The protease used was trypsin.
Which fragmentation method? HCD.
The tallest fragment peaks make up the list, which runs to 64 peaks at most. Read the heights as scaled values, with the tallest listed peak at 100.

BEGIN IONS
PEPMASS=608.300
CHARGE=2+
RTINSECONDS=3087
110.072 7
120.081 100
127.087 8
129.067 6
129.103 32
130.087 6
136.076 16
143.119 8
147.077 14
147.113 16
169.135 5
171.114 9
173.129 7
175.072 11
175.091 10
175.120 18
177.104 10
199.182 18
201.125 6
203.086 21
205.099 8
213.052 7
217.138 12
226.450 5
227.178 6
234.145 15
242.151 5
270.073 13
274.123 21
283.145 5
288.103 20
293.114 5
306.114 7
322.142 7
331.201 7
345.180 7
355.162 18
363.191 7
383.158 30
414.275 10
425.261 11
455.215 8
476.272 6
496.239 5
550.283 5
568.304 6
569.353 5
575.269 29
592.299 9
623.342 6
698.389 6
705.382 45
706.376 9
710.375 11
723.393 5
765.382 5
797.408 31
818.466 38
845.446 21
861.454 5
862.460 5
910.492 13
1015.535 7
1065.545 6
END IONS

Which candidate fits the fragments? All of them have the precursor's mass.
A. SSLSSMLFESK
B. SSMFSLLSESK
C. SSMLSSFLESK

C
The b and y ion matches total 5 for A, 6 for B and 10 for C.

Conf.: 99%
What each peak is:
120.081: Imm-F
129.103: y1-H2O
130.087: y1-NH3
147.077: a2
147.113: y1
175.072: b2
234.145: y2
288.103: b3-H2O
306.114: b3
322.142: SSF internal
345.180: y3-H2O
363.191: y3
476.272: y4
623.342: y5
710.375: y6
797.408: y7
910.492: y8